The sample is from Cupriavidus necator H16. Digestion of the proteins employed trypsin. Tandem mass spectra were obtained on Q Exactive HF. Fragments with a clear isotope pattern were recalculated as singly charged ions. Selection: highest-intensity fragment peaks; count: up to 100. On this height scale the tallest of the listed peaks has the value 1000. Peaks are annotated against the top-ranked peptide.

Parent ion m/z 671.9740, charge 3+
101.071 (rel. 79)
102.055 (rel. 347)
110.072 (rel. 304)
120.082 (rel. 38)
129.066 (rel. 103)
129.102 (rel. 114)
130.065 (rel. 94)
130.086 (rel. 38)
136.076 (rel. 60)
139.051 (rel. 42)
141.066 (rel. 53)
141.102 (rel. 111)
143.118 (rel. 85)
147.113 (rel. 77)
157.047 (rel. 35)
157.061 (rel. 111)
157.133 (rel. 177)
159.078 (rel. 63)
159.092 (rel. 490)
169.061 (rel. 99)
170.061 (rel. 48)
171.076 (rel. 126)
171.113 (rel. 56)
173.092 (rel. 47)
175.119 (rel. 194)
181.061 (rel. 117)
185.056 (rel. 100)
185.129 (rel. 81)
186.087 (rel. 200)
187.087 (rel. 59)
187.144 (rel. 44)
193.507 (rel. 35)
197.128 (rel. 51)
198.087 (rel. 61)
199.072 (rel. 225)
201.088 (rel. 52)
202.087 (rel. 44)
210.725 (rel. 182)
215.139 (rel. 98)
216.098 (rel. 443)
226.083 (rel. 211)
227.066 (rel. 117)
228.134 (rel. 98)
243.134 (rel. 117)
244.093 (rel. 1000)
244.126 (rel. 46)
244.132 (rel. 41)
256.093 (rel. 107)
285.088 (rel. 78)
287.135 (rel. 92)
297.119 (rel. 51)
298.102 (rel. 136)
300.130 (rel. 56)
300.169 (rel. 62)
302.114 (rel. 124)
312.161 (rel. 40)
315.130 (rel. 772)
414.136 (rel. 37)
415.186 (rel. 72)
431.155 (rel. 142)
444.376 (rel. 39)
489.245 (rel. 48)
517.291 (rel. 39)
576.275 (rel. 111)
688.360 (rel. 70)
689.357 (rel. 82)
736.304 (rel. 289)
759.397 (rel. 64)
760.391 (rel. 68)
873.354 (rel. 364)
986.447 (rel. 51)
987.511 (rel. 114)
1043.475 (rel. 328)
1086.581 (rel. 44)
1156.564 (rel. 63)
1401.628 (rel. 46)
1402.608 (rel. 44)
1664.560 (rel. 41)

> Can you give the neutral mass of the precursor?
With 1.00728 as the proton mass, (m/z − 1.00728) × 3 = 2012.900 Da.

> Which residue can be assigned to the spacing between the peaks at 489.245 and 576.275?
The gap amounts to 87.030; the matching residue is serine (S) at residue mass 87.032.

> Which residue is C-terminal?
The residue is arginine (R).

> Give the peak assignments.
{"175.119": "y1", "489.245": "y4", "576.275": "y5", "736.304": "y6", "986.447": "y8", "1043.475": "y9", "244.093": "b2", "315.130": "b3", "226.083": "b2-H2O", "227.066": "b2-NH3", "297.119": "b3-H2O", "298.102": "b3-NH3", "216.098": "a2", "287.135": "a3", "141.066": "SA-H2O internal", "143.118": "LG-CO internal", "157.133": "AI-CO internal", "159.078": "SA internal", "171.113": "LG internal", "173.092": "EA-CO internal", "185.129": "AI internal", "186.087": "AN internal", "201.088": "EA internal", "215.139": "EL-CO internal", "243.134": "EL internal", "300.169": "IW internal", "302.114": "WD internal", "431.155": "WDE internal", "102.055": "imm(E)", "110.072": "imm(H)", "159.092": "imm(W)"}

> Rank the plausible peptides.
  NEAIWDELGLHC[+57.0215]SANER (0.99)

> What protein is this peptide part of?
Ribonuclease R (vacB, Q0K976), residues 666 to 682 (not unique: other genes encoding it, 1).

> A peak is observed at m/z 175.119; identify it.
m/z 175.119 is identified as y1, representing the last residue (R), charge 1+.

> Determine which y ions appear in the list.
y1, y4, y5, y6, y8 and y9.

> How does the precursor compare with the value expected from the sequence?
Expected m/z 671.9743; deviation -0.4 ppm.